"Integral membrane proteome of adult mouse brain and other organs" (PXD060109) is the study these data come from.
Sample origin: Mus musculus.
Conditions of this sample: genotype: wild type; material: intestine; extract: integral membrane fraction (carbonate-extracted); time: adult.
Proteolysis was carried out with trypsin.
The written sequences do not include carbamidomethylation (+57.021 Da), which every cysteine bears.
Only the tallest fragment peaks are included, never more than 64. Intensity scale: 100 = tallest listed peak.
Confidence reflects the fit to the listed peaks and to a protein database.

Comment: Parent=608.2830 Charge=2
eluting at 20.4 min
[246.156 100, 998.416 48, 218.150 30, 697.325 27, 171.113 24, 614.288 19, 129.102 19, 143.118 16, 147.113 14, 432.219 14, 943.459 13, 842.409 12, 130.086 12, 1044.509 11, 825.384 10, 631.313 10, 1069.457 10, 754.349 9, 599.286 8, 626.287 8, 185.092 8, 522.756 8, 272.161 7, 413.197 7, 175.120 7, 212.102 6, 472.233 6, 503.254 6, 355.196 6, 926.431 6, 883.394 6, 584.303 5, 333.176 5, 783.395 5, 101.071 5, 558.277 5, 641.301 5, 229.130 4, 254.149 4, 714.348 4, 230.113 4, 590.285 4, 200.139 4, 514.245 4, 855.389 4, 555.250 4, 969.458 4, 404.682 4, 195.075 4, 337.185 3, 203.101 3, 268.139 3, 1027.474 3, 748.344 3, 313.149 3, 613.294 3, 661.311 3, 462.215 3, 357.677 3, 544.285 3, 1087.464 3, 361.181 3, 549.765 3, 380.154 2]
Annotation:
imm(Q)	101.071
y1-H2O	129.102
y1-NH3	130.086
y1	147.113
y2-H2O	200.139
int ASA-H2O	212.102
y2	218.150
int ASA	230.113
b2	268.139
y3	333.176
b3-NH3	380.154
y4	462.215
b5	555.250
y5	590.285
parent-H2O^2+	599.286
b6	626.287
y6	661.311
y7	748.344
b7	754.349
a8	855.389
b8	883.394
b9	998.416
b10	1069.457
Call: [Gln->pyro-Glu]-QREASAQEDAK
Estimated confidence: confident
Molecular formula: C48H78N16O21; Precursor mass error: -1.1 ppm; Explained intensity: 35%; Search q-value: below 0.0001; Protein match: Endoplasmic reticulum metallopeptidase 1 (Ermp1, Q3UVK0); Species: Mus musculus; Neutral mass: 1214.551 Da; Residues whose order the peaks leave open: Q1-R2, E3-A4